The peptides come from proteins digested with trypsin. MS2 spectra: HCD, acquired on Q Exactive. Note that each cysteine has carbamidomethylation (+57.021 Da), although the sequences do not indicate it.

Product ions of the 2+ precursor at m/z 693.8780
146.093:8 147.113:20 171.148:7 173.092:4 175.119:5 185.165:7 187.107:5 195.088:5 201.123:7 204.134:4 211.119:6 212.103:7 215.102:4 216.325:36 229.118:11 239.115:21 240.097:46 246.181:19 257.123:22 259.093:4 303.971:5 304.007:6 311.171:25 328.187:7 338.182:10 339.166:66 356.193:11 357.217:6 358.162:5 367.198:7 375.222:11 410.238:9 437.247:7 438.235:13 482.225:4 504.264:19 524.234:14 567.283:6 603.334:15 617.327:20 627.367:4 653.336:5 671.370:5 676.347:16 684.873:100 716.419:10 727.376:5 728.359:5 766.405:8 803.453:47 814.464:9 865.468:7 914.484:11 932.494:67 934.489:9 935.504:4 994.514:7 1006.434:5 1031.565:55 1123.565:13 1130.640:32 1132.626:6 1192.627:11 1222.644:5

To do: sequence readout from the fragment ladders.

Precursor at m/z 693.8780 and 2+, hence neutral mass 1385.741 Da.

y series, C-terminal residue first, counted from water plus a proton (19.018):
y1 147.113: +128.095 = K
y2 246.181: +99.068 = V
y3 375.222: +129.041 = E
y4 504.264: +129.042 = E
y5 603.334: +99.070 = V
y6 716.419: +113.085 = L/I
y7 803.453: +87.034 = S
y8 932.494: +129.041 = E
y9 1031.565: +99.071 = V
y10 1130.640: +99.075 = V
Going from the last y ion to the whole peptide (MH+): 256.11 = a gap consistent with Q + Q

From a start of one proton (1.007), the b ions read from the N-terminal end:
b2 257.123: +256.116 = a gap consistent with Q + Q
b3 356.193: +99.070 = V

Putting the steps together: [256.116 Da]VVESLVEEVK. This is not a full sequence. I and L are not distinguished.

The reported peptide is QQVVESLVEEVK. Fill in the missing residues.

Gap 256.116 -> QQ (256.117)
The whole peptide comes to 1385.740 Da, against 1385.741 measured.

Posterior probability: 99%
Fragment assignments: {"147.11": "y1", "201.12": "int SL", "229.12": "int VE", "239.12": "b2-H2O", "240.10": "b2-NH3", "246.18": "y2", "257.12": "b2", "259.09": "int EE", "328.19": "int VVE", "338.18": "b3-H2O", "339.17": "b3-NH3", "356.19": "b3", "357.22": "y3-H2O", "358.16": "int VEE", "375.22": "y3", "437.25": "b4-H2O", "438.24": "b4-NH3", "504.26": "y4", "567.28": "b5-NH3", "603.33": "y5", "684.87": "precursor-H2O++", "716.42": "y6", "766.41": "b7-H2O", "803.45": "y7", "865.47": "b8-H2O", "914.48": "y8-H2O", "932.49": "y8", "994.51": "b9-H2O", "1031.57": "y9", "1123.57": "b10-H2O", "1130.64": "y10", "1222.64": "b11-H2O"}